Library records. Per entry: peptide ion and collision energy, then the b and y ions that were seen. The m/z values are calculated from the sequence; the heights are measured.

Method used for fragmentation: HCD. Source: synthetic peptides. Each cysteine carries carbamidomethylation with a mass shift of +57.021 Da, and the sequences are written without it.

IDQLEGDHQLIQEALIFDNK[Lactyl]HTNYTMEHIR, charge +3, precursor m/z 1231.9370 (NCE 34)
175.119, 999 [y1+]; 288.203, 241 [y2+]; 357.177, 637 [b3+]; 425.262, 417 [y3+]; 786.393, 536 [y6+]; 939.434, 350 [y14++]; 949.456, 324 [y7+]; 1036.469, 380 [b9+];
1063.499, 430 [y8+]; 1149.553, 557 [b10+]; 1164.547, 875 [y9+]; 1262.638, 338 [b11+]; 1301.606, 689 [y10+]

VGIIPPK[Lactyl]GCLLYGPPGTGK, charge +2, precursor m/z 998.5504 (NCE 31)
147.113, 55 [y1+]; 157.097, 68 [b2+]; 204.134, 88 [y2+]; 270.181, 999 [b3+]; 305.182, 41 [y3+]; 362.203, 28 [y4+]; 383.265, 75 [b4+]; 459.256, 91 [y5+];
480.318, 19 [b5+]; 556.309, 261 [y6+]; 577.371, 2 [b6+]; 613.330, 263 [y7+]; 720.900, 9 [b13++]; 776.394, 148 [y8+]; 777.487, 18 [b7+]; 807.421, 11 [y15++];
889.478, 44 [y9+]; 994.539, 9 [b9+]; 1219.614, 21 [y12+]; 1440.792, 5 [b13+]; 1792.967, 3 [b17+]

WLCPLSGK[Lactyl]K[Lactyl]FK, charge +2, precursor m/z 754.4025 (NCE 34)
147.113, 111 [y1+]; 294.181, 63 [y2+]; 300.171, 363 [b2+]; 476.279, 17 [y7++]; 494.297, 156 [y3+]; 524.805, 110 [y8++]; 694.413, 45 [y4+]; 751.435, 212 [y5+];
838.467, 353 [y6+]; 951.551, 139 [y7+]; 1048.604, 999 [y8+]

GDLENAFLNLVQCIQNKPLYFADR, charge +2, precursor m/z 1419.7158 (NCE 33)
175.119, 309 [y1+]; 286.140, 88 [b3+]; 290.146, 66 [y2+]; 361.183, 125 [y3+]; 415.182, 59 [b4+]; 508.251, 238 [y4+]; 529.225, 28 [b5+]; 600.262, 178 [b6+];
671.315, 210 [y5+]; 747.331, 99 [b7+]; 784.399, 49 [y6+]; 860.415, 60 [b8+]; 876.448, 24 [y14++]; 881.452, 999 [y7+]; 974.458, 51 [b9+]; 990.012, 33 [y16++];
1009.547, 189 [y8+]; 1087.542, 85 [b10+]; 1123.589, 158 [y9+]; 1155.607, 23 [y19++]; 1251.648, 202 [y10+]; 1333.692, 21 [y22++]; 1364.732, 107 [y11+]; 1524.763, 185 [y12+];
1652.821, 286 [y13+]; 1751.890, 229 [y14+]; 1864.974, 80 [y15+]; 1979.017, 86 [y16+]